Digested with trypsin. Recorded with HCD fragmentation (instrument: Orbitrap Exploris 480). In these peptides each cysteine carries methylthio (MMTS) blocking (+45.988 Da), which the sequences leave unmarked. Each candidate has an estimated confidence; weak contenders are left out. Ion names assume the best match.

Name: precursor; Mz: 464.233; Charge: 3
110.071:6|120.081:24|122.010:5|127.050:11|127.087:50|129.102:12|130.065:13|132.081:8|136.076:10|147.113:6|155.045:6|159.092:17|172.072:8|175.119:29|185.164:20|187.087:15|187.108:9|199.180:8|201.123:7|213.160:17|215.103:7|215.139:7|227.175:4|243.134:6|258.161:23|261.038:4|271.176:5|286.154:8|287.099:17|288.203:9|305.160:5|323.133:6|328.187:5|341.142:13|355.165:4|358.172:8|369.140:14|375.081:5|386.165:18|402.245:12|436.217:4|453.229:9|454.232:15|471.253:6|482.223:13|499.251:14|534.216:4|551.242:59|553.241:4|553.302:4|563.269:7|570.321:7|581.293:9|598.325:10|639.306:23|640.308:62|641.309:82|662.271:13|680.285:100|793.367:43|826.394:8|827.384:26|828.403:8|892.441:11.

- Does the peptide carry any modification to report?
  The answer is no.

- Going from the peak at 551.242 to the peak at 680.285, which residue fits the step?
  Gap of 129.043 observed, consistent with residue mass 129.043 for glutamate (E).

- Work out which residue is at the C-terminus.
  Arginine, R.

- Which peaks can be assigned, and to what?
  b2-NH3+ 155.045
b2+ 172.072
y1+ 175.119
y2-NH3+ 271.176
b3+ 287.099
y2+ 288.203
internal DVL 328.187
a4+ 358.172
b4-NH3+ 369.140
b4+ 386.165
y3+ 402.245
a5+ 471.253
b5-NH3+ 482.223
b5+ 499.251
y4-NH3+ 534.216
y4+ 551.242
a6+ 570.321
b6-NH3+ 581.293
b6+ 598.325
y5-H2O+ 662.271
y5+ 680.285
y6+ 793.367
y7+ 892.441

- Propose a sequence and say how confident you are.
  1. GNDVLVIECNLR (confidence 99%)

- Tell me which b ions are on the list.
  b2, b3, b4, b5 and b6.